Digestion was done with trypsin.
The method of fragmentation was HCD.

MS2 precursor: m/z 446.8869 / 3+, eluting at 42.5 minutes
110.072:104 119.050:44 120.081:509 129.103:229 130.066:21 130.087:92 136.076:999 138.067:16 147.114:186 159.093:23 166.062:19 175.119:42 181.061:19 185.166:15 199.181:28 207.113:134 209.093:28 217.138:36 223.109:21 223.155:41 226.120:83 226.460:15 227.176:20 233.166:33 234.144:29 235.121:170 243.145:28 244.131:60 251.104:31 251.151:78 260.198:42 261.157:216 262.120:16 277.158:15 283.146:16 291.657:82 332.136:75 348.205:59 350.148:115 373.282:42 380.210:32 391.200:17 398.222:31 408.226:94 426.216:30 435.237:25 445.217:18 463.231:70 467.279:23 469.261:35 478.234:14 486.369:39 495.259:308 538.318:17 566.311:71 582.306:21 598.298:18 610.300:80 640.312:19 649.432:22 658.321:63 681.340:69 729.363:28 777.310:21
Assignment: DPHLFAYSFNK
Certainty: 99%
Molecular formula: C64H87N15O17
Monoisotopic mass: 1337.6404 Da
Share of listed intensity explained: 80%
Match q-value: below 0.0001
Observed mass: 1337.639 Da
Annotation: 110.072 [imm. H] | 120.081 [imm. F] | 129.103 [y1-H2O] | 130.087 [y1-NH3] | 136.076 [imm. Y] | 147.114 [y1] | 223.109 [internal YS-CO] | 223.155 [internal HL-CO] | 235.121 [internal PH] | 243.145 [y2-H2O] | 244.131 [y2-NH3] | 251.104 [internal YS] | 251.151 [internal HL] | 261.157 [y2] | 262.120 [internal FN] | 332.136 [b3-H2O] | 348.205 [internal PHL] | 350.148 [b3] | 391.200 [y3-NH3] | 398.222 [internal HLF] | 408.226 [y3] | 435.237 [a4] | 445.217 [b4-H2O] | 463.231 [b4] | 469.261 [internal HLFA] | 478.234 [y4-NH3] | 495.259 [y4] | 566.311 [internal PHLFA] | 582.306 [a5] | 610.300 [b5] | 640.312 [y5-H2O] | 658.321 [y5] | 681.340 [b6] | 729.363 [y6]